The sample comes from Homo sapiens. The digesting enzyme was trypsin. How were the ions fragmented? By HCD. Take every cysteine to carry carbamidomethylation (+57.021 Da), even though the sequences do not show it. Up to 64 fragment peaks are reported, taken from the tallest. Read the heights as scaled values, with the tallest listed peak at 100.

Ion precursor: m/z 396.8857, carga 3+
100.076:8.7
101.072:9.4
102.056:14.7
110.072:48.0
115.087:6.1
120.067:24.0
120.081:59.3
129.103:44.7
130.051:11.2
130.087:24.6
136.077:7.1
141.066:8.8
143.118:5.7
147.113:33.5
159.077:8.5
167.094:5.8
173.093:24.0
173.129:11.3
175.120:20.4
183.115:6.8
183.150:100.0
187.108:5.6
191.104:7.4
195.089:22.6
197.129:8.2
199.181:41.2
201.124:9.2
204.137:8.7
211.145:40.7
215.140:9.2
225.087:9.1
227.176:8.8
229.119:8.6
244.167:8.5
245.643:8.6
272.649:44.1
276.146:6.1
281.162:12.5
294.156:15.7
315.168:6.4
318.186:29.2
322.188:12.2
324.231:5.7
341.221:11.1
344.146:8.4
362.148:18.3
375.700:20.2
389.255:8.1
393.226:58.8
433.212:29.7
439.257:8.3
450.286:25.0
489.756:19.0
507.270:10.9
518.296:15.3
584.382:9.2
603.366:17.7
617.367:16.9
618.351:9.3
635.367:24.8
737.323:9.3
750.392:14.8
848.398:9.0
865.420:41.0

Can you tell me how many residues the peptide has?
10 residues.

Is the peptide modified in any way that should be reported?
Yes: deamidation on N4.

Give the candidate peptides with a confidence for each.
PLLN[Deamidated]DGQFRK
Posterior probability: 99%
Lower-ranked matches: none close

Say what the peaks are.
{"y1 +K": 147.113, "y3 +FR": 450.286, "y5 +GQ": 635.367, "y5^2": 318.186, "y6 +D": 750.392, "y6^2": 375.700, "y7 +N[Deamidated]": 865.420, "y7^2": 433.212, "y8^2 +L": 489.756, "b2 +PL": 211.145, "b3 +L": 324.231, "b4 +N[Deamidated]": 439.257, "y1-H2O": 129.103, "y1-NH3": 130.087, "y4-NH3^2": 281.162, "y7-NH3": 848.398, "a2": 183.150, "int LL-CO": 199.181, "int LN[Deamidated]-CO": 201.124, "int LL": 227.176, "int LN[Deamidated]": 229.119, "int LN[Deamidated]D": 344.146, "immonium Q": 101.072, "immonium F": 120.081}

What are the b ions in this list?
b2, b3 and b4.

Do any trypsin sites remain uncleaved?
1 missed, following R9.

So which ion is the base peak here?
The peak at m/z 183.150 belongs to a2, i.e. the first 2 residues (PL), charge 1+, minus CO.

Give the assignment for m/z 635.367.
For m/z 635.367, the assignment is y5: the last 5 residues (GQFRK), charge 1+.